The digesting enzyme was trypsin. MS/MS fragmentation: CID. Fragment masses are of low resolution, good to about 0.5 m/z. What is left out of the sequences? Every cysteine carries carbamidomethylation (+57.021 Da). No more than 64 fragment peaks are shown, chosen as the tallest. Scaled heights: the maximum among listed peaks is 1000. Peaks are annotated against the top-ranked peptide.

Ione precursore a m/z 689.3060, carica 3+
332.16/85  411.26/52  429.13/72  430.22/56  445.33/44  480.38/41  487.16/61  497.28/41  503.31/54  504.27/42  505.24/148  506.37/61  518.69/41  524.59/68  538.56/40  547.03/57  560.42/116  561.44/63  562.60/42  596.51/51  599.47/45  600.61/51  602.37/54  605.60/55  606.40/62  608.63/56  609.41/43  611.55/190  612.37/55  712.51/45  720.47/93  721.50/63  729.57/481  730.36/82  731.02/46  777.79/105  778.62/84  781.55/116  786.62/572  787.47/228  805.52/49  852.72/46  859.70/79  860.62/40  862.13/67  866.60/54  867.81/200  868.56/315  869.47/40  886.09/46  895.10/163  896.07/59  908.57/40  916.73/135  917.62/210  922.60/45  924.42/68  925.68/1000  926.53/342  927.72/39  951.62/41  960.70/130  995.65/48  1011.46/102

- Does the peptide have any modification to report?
  No, nothing to report.

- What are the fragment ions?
  332.16 b(3), 505.24 y(5), 506.37 y(5) iso1, 560.42 y(10)++, 720.47 y(13)-H2O++, 729.57 y(13)++, 781.55 b(13)++, 786.62 y(14)++, 867.81 y(15)++, 895.10 b(16)++, 925.68 y(16)++, 960.70 b(17)++

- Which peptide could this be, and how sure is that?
  #1 SEDYNSHNTERLDVAGMK: probable, 90%